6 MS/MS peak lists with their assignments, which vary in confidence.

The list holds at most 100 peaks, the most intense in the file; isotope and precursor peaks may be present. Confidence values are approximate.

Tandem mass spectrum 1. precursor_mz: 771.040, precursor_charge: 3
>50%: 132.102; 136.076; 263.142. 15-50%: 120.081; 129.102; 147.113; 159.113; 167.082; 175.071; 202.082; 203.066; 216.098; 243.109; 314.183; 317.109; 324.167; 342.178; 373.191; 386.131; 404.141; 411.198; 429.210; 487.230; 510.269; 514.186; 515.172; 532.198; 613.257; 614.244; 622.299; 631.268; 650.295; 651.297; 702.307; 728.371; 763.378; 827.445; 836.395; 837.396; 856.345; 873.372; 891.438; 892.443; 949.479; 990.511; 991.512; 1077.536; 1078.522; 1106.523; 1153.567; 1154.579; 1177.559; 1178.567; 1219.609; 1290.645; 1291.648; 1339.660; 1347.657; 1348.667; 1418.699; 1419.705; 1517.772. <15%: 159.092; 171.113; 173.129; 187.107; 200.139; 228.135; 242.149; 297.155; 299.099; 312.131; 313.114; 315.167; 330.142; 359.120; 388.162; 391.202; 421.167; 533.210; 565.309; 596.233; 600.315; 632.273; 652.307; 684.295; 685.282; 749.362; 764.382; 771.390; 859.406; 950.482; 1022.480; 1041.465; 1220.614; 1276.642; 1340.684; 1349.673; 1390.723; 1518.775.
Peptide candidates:
  DSNSQVAGGGVSVYYSHVLQML (prob. 99%)
Molecular formula: C100H155N27O34S
Precursor neutral mass: 2310.098 Da
Termini: one end was not made by the enzyme
Residues the ladder does not order: D1-S2, S12-V13, S16-L19
Fragment matches: y1+ (132.102), imm. Y (136.076), internal-VS-CO (159.113), internal-VA (171.113), a2+ (175.071), internal-VS (187.107), internal-QV-CO (200.139), internal-SN (202.082), b2+ (203.066), internal-SQ (216.098), internal-QV (228.135), internal-LQ (242.149), internal-AGGG (243.109), y2+ (263.142), internal-SQV-H2O (297.155), b3-H2O+ (299.099), internal-NSQ-H2O (312.131), internal-SQV (315.167), b3+ (317.109), internal-SHV (324.167), internal-NSQ (330.142), y3-H2O+ (373.191), b4-H2O+ (386.131), internal-YSH (388.162), y3+ (391.202), b4+ (404.141), internal-NSQV (429.210), internal-YSHV (487.230), b5-H2O+ (514.186), b5-NH3+ (515.172), b5+ (532.198), b6-H2O+ (613.257), b6-NH3+ (614.244), b6+ (631.268), b6+ M+1 (632.273), b7-H2O+ (684.295), b7-NH3+ (685.282), b7+ (702.307), y7+ (827.445), b10-NH3+ (856.345), b10+ (873.372), y8+ (990.511), y8+ M+1 (991.512), b12-H2O+ (1041.465), y9+ (1153.567), y9+ M+1 (1154.579), y11+ (1339.660)

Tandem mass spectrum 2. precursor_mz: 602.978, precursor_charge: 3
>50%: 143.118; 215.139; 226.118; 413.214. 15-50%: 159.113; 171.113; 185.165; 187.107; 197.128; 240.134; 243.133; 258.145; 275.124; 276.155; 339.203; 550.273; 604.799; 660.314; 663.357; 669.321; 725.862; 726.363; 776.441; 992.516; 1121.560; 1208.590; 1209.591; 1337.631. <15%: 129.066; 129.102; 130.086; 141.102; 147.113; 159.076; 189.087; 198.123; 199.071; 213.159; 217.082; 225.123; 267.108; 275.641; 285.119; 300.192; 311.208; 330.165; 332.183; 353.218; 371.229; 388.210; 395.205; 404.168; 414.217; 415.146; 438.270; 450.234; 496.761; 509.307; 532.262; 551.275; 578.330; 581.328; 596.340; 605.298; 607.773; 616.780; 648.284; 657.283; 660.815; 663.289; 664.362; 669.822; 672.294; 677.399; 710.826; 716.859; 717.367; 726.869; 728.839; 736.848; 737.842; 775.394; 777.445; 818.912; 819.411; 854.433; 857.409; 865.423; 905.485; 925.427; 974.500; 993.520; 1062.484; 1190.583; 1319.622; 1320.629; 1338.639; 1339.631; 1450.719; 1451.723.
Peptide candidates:
  VASVIESESEILHHEK (prob. 99%)
Molecular formula: C78H127N21O28
Precursor neutral mass: 1805.912 Da
Termini: one end was not made by the enzyme
Residues the ladder does not order: none
Fragment matches: y1-H2O+ (129.102), y1-NH3+ (130.086), a2+ (143.118), y1+ (147.113), internal-AS (159.076), internal-SV-CO (159.113), b2+ (171.113), internal-VI-CO (185.165), internal-SV (187.107), internal-ES-CO (189.087), internal-ES-H2O (199.071), internal-VI (213.159), internal-IE-CO (215.139), internal-ES (217.082), internal-IE-H2O (225.123), b3-H2O+ (240.134), internal-IE (243.133), b3+ (258.145), internal-HE (267.108), internal-HH (275.124), y4++ (275.641), y2+ (276.155), internal-SVI (300.192), internal-IES (330.165), y5++ (332.183), b4-H2O+ (339.203), internal-ASVI (371.229), internal-LHH (388.210), y3-H2O+ (395.205), internal-HHE (404.168), y3+ (413.214), y3+ M+1 (414.217), y8++ (496.761), y4-H2O+ (532.262), y4+ (550.273), y4+ M+1 (551.275), b6-H2O+ (581.328), y10++ (604.799), y10++ M+1 (605.298), y11-H2O++ (660.314), y11-H2O++ M+1 (660.815), y5+ (663.357), y5+ M+1 (664.362), y11++ (669.321), y11++ M+1 (669.822), y12-H2O++ (716.859), y12-H2O++ M+1 (717.367), y12++ (725.862), y12++ M+1 (726.363), y12++ M+2 (726.869), y13++ (775.394), y6+ (776.441), y6+ M+1 (777.445), y14++ (818.912), y14++ M+1 (819.411), y15++ (854.433), y7+ (905.485), y8-H2O+ (974.500), y8+ (992.516), y8+ M+1 (993.520), y9+ (1121.560), y10-H2O+ (1190.583), y10+ (1208.590), y10+ M+1 (1209.591), y11-H2O+ (1319.622), y11-H2O+ M+1 (1320.629), y11+ (1337.631), y11+ M+1 (1338.639), y11+ M+2 (1339.631), y12+ (1450.719), y12+ M+1 (1451.723)

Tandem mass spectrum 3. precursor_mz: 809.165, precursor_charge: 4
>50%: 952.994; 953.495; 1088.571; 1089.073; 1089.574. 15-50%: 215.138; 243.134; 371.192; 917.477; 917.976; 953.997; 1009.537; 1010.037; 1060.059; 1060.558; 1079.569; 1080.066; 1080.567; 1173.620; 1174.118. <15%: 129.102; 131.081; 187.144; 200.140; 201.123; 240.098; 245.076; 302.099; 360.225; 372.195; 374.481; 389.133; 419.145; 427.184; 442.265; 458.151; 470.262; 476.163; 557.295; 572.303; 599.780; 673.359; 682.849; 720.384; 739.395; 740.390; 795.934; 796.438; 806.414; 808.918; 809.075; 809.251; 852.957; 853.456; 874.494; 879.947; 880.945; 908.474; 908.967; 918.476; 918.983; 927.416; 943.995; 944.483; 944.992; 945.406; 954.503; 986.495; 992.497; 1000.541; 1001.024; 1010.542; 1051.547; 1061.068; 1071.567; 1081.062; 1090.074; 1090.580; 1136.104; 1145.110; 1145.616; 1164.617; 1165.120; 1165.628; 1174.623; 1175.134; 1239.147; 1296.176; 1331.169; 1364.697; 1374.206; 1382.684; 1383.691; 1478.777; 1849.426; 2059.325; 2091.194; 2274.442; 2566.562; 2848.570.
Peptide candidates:
  LEQVSSDEGIGTLAENLLEALREH[+57.0215]PDVNK (prob. 55%)
  LEQVSSDEGIGTLAENLLEALRE[+57.0215]HPDVNK (prob. 15%)
Too few site-determining ions to place the modification firmly.
Precursor neutral mass: 3232.631 Da
Fragment matches (top candidate): y1-H2O+ (129.102), y2++ (131.081), a2+ (215.138), b2+ (243.134), internal-DE (245.076), internal-DEG (302.099), y3+ (360.225), b3+ (371.192), b3+ M+1 (372.195), internal-SDEG (389.133), a4+ (442.265), b4+ (470.262), b5+ (557.295), y5+ (572.303), y17+++ (673.359), y11++ (682.849), y12++ (739.395), y13++ (795.934), y13++ M+1 (796.438), y14++ (852.957), y14++ M+1 (853.456), y15-H2O++ (908.474), y15-NH3++ (908.967), y15++ (917.477), y15++ M+1 (917.976), y15++ M+2 (918.476), y15++ M+3 (918.983), b9-H2O+ (927.416), y16-H2O++ (943.995), y16-NH3++ (944.483), y16-NH3++ M+1 (944.992), b9+ (945.406), y16++ (952.994), y16++ M+1 (953.495), y16++ M+2 (953.997), y16++ M+3 (954.503), y17-H2O++ (1000.541), y17-NH3++ (1001.024), y17++ (1009.537), y17++ M+1 (1010.037), y17++ M+2 (1010.542), y18++ (1060.059), y18++ M+1 (1060.558), y18++ M+2 (1061.068), y19-H2O++ (1079.569), y19-NH3++ (1080.066), y19-NH3++ M+1 (1080.567), y19-NH3++ M+2 (1081.062), y19++ (1088.571), y19++ M+1 (1089.073), y19++ M+2 (1089.574), y19++ M+3 (1090.074), y20-H2O++ (1136.104), y20++ (1145.110), y20++ M+1 (1145.616), y9+ (1164.617), y21-NH3++ (1165.120), y21-NH3++ M+1 (1165.628), y21++ (1173.620), y21++ M+1 (1174.118), y21++ M+2 (1174.623), y21++ M+3 (1175.134), y11+ (1364.697), y25++ (1382.684)

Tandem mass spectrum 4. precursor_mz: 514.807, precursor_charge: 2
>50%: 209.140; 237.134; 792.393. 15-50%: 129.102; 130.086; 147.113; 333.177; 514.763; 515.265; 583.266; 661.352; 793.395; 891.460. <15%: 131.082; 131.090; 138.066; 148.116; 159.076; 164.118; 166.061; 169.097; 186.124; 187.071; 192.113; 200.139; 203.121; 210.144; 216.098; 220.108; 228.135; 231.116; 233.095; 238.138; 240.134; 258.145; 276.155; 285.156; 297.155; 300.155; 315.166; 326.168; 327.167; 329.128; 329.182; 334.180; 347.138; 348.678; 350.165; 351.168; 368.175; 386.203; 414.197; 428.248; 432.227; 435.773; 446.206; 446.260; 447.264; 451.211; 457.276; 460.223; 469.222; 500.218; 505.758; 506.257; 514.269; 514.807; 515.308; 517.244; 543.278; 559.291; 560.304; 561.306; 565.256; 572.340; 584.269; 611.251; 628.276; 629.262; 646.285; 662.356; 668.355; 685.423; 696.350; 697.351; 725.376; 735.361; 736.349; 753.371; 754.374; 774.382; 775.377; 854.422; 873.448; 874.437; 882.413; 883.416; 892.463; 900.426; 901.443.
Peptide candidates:
  SAK[+57.0215]LPQTVK (prob. 30%)
  [+57.0215]-SAKLPQTVK (prob. 5%)
Too few site-determining ions to place the modification firmly.
Precursor neutral mass: 1027.599 Da
Fragment matches (top candidate): y1-H2O+ (129.102), y1-NH3+ (130.086), a2+ (131.082), y1-NH3+ M+1 (131.090), y1+ (147.113), y1+ M+1 (148.116), b2+ (159.076), b3-NH3+ (327.167), y7++ (435.773), b4+ (457.276), p++ (514.807), p++ M+1 (515.308), y5+ (572.340), y6+ (685.423)

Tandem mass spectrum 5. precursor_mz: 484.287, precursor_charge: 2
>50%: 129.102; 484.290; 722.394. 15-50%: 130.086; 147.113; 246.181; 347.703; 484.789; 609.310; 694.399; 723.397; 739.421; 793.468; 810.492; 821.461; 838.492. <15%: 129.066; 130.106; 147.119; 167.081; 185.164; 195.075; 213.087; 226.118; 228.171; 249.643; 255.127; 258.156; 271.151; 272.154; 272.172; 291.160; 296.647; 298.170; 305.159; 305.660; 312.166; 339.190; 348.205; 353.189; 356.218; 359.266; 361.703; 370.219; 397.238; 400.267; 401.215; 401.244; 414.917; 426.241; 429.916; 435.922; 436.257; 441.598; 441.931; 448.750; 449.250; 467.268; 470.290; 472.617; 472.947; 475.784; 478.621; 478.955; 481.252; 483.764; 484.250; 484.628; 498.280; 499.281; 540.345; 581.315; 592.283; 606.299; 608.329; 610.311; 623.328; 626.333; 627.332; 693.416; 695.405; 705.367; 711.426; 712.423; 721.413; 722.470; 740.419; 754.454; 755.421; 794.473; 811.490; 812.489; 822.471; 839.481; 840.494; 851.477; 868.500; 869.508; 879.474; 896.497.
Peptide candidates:
  VNRQQ[-17.0265]LVK (prob. 40%)
  VNRQ[-17.0265]QLVK (prob. 25%)
  VN[-17.0265]RQQLVK (prob. 10%)
Too few site-determining ions to place the modification firmly.
Precursor neutral mass: 966.559 Da
Fragment matches (top candidate): y1-H2O+ (129.102), y1-NH3+ (130.086), y1-H2O+ M+1 (130.106), y1+ (147.113), y2-H2O+ (228.171), y2+ (246.181), b4++ (249.643), internal-NR (271.151), b5-NH3++ (296.647), b5++ (305.159), b5++ M+1 (305.660), b3-NH3+ (353.189), y3+ (359.266), b6++ (361.703), b3+ (370.219), y7-NH3++ (426.241), b4-NH3+ (481.252), p++ (484.290), p++ M+1 (484.789), b4+ (498.280), b4+ M+1 (499.281), a5+ (581.315), b5-NH3+ (592.283), b5+ (609.310), b5+ M+1 (610.311), a6+ (694.399), a6+ M+1 (695.405), b6-NH3+ (705.367), b6+ (722.394), b6+ M+1 (723.397), y6+ (754.454), a7+ (793.468), a7+ M+1 (794.473), b7+ (821.461), b7+ M+1 (822.471), y7-NH3+ (851.477), y7+ (868.500), y7+ M+1 (869.508)

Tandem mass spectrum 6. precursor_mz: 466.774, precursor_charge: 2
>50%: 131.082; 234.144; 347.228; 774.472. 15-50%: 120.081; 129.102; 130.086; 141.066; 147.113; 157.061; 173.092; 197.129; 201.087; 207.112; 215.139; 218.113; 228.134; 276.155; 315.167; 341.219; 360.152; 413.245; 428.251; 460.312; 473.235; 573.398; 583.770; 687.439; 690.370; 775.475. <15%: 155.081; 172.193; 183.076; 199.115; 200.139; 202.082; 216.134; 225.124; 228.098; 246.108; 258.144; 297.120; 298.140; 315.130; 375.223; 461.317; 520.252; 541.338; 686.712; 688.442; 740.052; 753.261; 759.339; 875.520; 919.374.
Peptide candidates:
  [+57.0215]-TSNLLLSK (prob. 90%)
Molecular formula: C40H73N11O14
Precursor neutral mass: 931.533 Da
Residues the ladder does not order: none
Fragment matches: y1-H2O+ (129.102), y1-NH3+ (130.086), a1+ (131.082), y1+ (147.113), internal-NL-CO (200.139), internal-SN (202.082), y2-H2O+ (216.134), a2+ (218.113), b2-H2O+ (228.098), internal-NL (228.134), y2+ (234.144), b2+ (246.108), internal-SNL (315.167), internal-NLL (341.219), y3+ (347.228), b3+ (360.152), internal-SNLL (428.251), y4+ (460.312), y4+ M+1 (461.317), b4+ (473.235), y5+ (573.398), y6+ (687.439), y6+ M+1 (688.442), y7+ (774.472), y7+ M+1 (775.475)

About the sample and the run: Protease for the digest: trypsin. The fragmentation method was HCD, and the measurements were made on Orbitrap Exploris 480.